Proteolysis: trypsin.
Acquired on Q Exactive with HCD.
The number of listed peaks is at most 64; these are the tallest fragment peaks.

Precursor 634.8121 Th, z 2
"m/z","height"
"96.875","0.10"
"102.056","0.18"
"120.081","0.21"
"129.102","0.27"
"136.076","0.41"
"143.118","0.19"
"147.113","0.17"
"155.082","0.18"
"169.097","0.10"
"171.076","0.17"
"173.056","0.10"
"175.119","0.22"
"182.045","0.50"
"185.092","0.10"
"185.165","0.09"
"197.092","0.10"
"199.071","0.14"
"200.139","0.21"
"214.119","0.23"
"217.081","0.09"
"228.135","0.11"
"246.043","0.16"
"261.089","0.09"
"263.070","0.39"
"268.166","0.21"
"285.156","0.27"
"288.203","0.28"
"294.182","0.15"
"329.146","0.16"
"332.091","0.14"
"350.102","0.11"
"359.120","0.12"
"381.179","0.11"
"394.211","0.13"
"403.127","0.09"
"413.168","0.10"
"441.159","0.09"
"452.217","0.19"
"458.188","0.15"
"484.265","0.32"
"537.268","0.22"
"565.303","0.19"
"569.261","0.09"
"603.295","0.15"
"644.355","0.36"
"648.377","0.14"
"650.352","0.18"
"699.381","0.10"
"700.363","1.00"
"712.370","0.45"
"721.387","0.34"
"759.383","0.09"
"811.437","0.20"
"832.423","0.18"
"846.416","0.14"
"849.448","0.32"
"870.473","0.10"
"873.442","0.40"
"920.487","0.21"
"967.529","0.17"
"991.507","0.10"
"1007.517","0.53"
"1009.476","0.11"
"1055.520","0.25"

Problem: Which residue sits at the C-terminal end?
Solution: Lysine (K)

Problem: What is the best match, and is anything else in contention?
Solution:
#1 VNDEVFLAM(+15.99)SK (99%)

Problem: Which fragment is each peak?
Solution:
102.056,immonium E
120.081,immonium F
129.102,y_1-H2O+
147.113,y_1+
197.092,b_2-NH3+
214.119,b_2+
329.146,b_3+
381.179,y_3+
441.159,b_4-NH3+
452.217,y_4+
458.188,b_4+
565.303,y_5+
712.370,y_6+
811.437,y_7+
991.507,y_9-CH4SO+
Apparently also in the isolation window: DM(+15.99)SAQALNEFK (2+, m/z 635.29): b_2+ 263.070, y_2+ 294.182, b_3+ 350.102, y_4+ 537.268, y_5+ 650.352, y_6+ 721.387, y_7+ 849.448, y_8+ 920.487, y_9+ 1007.517